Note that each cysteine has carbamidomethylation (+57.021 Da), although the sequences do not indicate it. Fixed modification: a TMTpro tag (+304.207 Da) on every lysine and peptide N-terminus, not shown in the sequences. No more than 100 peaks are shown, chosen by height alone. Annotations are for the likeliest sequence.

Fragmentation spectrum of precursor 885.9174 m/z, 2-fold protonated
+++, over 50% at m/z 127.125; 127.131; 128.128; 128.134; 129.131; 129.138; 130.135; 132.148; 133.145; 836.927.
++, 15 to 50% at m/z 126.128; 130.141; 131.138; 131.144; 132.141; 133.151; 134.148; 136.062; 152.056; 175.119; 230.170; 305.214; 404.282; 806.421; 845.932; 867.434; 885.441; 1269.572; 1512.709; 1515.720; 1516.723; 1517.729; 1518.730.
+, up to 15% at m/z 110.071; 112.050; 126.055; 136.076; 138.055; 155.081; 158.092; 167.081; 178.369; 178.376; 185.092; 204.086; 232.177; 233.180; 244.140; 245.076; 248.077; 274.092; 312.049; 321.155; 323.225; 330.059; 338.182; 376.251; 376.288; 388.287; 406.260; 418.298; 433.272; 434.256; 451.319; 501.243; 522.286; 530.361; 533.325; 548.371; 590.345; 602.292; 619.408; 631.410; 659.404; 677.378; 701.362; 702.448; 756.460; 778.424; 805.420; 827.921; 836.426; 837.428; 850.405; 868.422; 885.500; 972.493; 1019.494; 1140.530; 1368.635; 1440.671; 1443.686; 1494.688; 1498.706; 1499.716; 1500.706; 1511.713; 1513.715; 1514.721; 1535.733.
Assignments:
y1+	175.119
y2+	338.182
y3+	501.243
y4+	602.292
y5+	701.362
b1+	404.282
b2+	533.325
b3+	590.345
b4+	677.378
b5+	806.421
y1-NH3+	158.092
y2-NH3+	321.155
y7-H3PO4+	867.434
y10-H3PO4+	1140.530
y11-H3PO4+	1269.572
b7-H3PO4+	972.493
a1+	376.288
a5+	778.424
prec-H3PO4++	836.927
immonium Y	136.076
cleaved tag	305.214
tag reporter	126.128
tag reporter	127.125
tag reporter	127.131
tag reporter	128.128
tag reporter	128.134
tag reporter	129.131
tag reporter	129.138
tag reporter	130.135
tag reporter	130.141
tag reporter	131.138
tag reporter	131.144
tag reporter	132.141
tag reporter	132.148
tag reporter	133.145
tag reporter	133.151
tag reporter	134.148
prec-H3PO4++ isotope	837.428
Match: VEGSEPS(ph)VTYYR (near certain)
Modified residues: phosphorylation on S7; Calculated mass: 1769.8198 Da; Taxon: Mus musculus; Neutral mass: 1769.820 Da

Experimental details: The sample material stems from Mus musculus. Sample details: material: pancreas tissue; extract: phosphopeptide enrichment (Fe-NTA). The digestion used trypsin. Mass spectrometer Orbitrap Fusion Lumos, fragmentation HCD.